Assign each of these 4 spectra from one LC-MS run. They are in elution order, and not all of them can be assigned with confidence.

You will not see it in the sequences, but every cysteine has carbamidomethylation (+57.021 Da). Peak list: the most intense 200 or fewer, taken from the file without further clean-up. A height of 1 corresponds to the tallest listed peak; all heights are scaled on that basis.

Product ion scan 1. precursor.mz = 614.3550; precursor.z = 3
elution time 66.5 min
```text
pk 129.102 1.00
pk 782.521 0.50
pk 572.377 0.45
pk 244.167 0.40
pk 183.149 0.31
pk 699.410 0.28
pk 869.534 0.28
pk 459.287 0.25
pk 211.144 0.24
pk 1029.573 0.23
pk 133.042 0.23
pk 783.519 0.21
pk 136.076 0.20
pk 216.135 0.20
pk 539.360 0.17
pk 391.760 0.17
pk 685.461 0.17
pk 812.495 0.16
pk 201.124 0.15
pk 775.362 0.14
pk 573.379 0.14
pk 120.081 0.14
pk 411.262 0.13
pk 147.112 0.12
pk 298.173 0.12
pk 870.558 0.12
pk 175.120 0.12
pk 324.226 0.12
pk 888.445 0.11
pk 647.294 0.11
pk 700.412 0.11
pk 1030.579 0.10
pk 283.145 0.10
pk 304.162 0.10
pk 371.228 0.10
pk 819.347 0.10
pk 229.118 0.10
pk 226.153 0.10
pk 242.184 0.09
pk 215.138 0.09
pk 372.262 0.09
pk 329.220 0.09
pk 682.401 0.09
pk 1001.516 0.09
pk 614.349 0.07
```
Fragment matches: y1 = 147.112; y2 = 244.167; y3 = 372.262; y4 = 459.287; y5 = 572.377; y6 = 685.461; y7 = 782.521; y7²⁺ = 391.760; y8 = 869.534; y9 = 1029.573; b2 = 242.184; b3 = 371.228; b6 = 699.410; b7 = 812.495; y1-H2O = 129.102; y2-H2O = 226.153; int. PI-CO = 183.149; int. IS = 201.124; int. PI = 211.144; int. LT = 215.138; int. SK = 216.135; int. SPI = 298.173; int. PII = 324.226; int. ISK = 329.220; int. SPII = 411.262; immonium C(cam) = 133.042; y5 isotope = 573.379; b6 isotope = 700.412; y7 isotope = 783.519; y9 isotope = 1030.579
Plausible peptides:
  IKELTNICSPIISKPK (0.99)
Error: -3.3 ppm
Explained intensity: 79%

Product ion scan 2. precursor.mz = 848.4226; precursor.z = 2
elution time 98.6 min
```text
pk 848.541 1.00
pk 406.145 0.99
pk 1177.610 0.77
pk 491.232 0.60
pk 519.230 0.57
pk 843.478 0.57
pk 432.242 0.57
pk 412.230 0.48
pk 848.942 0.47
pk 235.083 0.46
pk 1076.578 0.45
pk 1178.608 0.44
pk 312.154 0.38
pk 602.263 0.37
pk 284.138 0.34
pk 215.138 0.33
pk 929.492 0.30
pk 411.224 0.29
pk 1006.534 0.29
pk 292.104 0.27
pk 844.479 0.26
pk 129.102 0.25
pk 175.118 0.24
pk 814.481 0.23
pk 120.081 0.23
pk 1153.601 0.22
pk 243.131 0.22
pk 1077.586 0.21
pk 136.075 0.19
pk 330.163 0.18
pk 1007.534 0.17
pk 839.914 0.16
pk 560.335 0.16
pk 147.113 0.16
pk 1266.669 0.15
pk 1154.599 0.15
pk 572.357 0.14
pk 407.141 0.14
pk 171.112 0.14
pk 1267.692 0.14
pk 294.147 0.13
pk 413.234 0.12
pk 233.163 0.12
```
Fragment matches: y1 = 175.118; y5 = 572.357; y7 = 814.481; y8 = 929.492; y9 = 1076.578; y10 = 1177.610; b2 = 235.083; b3 = 292.104; b4 = 406.145; b5 = 519.230; b6-H2O = 602.263; a5 = 491.232; precursor-NH3²⁺ = 839.914; int. IT = 215.138; int. EI = 243.131; immonium F = 120.081; y9 isotope = 1077.586; y10 isotope = 1178.608
Plausible peptides:
  HN(-17.03)GNITFDEIVNIAR (0.70)
  another sequence or form (0.30)

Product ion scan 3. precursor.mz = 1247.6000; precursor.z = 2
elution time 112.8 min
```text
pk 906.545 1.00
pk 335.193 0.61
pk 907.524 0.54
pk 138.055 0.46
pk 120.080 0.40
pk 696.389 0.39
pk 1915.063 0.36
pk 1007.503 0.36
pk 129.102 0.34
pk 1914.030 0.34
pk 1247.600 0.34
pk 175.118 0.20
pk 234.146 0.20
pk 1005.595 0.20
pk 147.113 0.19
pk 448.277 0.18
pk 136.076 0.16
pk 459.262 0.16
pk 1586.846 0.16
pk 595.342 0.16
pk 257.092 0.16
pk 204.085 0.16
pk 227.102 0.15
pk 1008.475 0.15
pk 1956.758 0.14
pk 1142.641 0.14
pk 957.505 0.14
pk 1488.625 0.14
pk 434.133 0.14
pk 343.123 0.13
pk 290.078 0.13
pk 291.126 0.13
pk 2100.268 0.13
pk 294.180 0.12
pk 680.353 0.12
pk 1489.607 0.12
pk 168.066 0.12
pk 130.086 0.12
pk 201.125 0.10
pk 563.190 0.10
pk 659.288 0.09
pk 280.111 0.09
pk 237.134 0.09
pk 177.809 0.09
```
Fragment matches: y1 = 147.113; y2 = 234.146; y3 = 335.193; y4 = 448.277; y5 = 595.342; y6 = 696.389; y8 = 906.545; y9 = 1005.595; y10 = 1142.641; b4 = 434.133; b13 = 1488.625; y1-H2O = 129.102; y1-NH3 = 130.086; b5-H2O = 563.190; int. SL = 201.125; int. PE = 227.102; int. HV = 237.134; int. EC = 290.078; int. PLTF = 459.262; immonium F = 120.080
Plausible peptides:
  GSECFPETGSLWHVPLTFITSK picked at isotope +1 (0.90)
Explained intensity: 51%

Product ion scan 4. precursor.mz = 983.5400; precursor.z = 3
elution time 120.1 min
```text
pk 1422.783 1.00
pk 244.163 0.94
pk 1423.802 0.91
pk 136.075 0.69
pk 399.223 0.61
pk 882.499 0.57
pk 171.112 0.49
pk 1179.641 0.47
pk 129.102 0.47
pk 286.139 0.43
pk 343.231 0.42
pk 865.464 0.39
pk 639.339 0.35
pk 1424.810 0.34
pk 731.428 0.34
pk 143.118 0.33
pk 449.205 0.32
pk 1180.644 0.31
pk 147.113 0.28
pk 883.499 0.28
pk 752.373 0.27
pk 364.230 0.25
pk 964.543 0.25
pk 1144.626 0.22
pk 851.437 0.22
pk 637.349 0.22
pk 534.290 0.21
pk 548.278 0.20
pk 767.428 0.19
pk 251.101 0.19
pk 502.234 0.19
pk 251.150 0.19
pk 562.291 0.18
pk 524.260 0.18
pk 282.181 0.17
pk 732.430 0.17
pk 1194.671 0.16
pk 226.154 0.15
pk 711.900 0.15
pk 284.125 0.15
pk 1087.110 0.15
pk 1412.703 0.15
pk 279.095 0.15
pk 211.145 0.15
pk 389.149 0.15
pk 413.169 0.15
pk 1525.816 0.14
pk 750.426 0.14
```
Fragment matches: y1 = 147.113; y2 = 244.163; y8 = 882.499; y13 = 1422.783; y13²⁺ = 711.900; b2 = 171.112; b4 = 399.223; b5 = 562.291; b12 = 1412.703; b13 = 1525.816; y1-H2O = 129.102; y2-H2O = 226.154; y7-H2O = 767.428; y8-NH3 = 865.464; y11-H2O = 1194.671; a2 = 143.118; a5 = 534.290; int. IP = 211.145; int. DY-CO = 251.101; int. IH = 251.150; int. DY = 279.095; int. PIA = 282.181; int. PGE = 284.125; int. GLD = 286.139; int. IIH = 364.230; int. DLC = 389.149; int. GLDY = 449.205; int. DLCI = 502.234; int. CIIH = 524.260; immonium Y = 136.075; y8 isotope = 883.499
Plausible peptides:
  LGLDYVDLCIIHIPIAMKPGEELLPK picked at isotope +1 (0.90)
Explained intensity: 66%

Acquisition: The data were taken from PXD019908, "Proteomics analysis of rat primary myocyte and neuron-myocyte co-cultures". The sample was obtained from Rattus norvegicus. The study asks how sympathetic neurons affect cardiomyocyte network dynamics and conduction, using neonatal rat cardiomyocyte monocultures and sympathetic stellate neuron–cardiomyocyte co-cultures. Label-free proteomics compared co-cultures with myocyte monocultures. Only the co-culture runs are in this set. Digestion was done with trypsin. Note that the instrument was Q Exactive.